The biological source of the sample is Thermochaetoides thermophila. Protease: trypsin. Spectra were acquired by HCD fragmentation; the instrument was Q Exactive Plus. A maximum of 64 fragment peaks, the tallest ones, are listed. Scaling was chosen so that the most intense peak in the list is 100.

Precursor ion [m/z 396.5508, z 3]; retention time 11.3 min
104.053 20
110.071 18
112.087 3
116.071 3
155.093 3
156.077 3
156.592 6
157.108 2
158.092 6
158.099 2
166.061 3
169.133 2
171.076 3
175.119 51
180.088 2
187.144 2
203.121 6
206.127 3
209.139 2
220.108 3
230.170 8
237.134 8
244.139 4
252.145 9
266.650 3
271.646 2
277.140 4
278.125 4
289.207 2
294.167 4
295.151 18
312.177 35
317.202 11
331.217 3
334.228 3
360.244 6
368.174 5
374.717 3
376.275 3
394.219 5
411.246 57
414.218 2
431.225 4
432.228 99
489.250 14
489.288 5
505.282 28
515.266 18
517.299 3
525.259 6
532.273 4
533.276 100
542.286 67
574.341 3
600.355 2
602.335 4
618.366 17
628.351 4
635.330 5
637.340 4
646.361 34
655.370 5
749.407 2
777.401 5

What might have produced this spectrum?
{"[+229.1629]-SDTLMVHR": "firm"}

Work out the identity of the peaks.
m/z 175.119: y1+
m/z 312.177: y2+
m/z 156.592: y2++
m/z 411.246: y3+
m/z 206.127: y3++
m/z 542.286: y4+
m/z 271.646: y4++
m/z 655.370: y5+
m/z 317.202: b1+
m/z 432.228: b2+
m/z 533.276: b3+
m/z 646.361: b4+
m/z 777.401: b5+
m/z 157.108: y1-H2O+
m/z 158.092: y1-NH3+
m/z 294.167: y2-H2O+
m/z 295.151: y2-NH3+
m/z 394.219: y3-NH3+
m/z 525.259: y4-NH3+
m/z 414.218: b2-H2O+
m/z 515.266: b3-H2O+
m/z 628.351: b4-H2O+
m/z 289.207: a1+
m/z 505.282: a3+
m/z 618.366: a4+
m/z 749.407: a5+
m/z 209.139: int. VH-CO
m/z 237.134: int. VH
m/z 368.174: int. MVH
m/z 104.053: imm. M
m/z 110.071: imm. H
m/z 112.087: imm. R-NH3
m/z 230.170: tag ion

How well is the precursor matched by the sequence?
The theoretical value, m/z 396.5517, yields a relative error of -2.2 ppm.